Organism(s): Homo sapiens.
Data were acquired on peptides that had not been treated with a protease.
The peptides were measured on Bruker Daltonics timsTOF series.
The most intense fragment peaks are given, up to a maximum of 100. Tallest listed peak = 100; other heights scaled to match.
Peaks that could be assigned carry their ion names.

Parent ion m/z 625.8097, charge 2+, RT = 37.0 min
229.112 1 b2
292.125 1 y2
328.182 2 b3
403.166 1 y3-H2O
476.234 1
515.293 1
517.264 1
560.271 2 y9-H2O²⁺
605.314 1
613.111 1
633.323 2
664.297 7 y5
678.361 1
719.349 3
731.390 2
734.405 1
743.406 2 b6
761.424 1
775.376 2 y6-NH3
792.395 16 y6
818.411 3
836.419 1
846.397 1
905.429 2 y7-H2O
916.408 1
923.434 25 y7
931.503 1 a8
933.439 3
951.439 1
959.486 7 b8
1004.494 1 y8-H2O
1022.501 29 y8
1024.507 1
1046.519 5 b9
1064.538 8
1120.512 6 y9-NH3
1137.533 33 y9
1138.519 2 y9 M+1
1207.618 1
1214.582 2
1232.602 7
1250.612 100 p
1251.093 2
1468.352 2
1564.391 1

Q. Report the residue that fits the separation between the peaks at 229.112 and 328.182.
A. Delta = 99.070; match: valine (V) (residue mass 99.068).

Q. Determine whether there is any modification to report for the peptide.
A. No, none.

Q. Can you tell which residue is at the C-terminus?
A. W (tryptophan).

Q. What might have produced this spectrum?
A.
1) IDVMKRSESW (0.99)

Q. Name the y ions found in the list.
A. y2, y5, y6, y7, y8 and y9.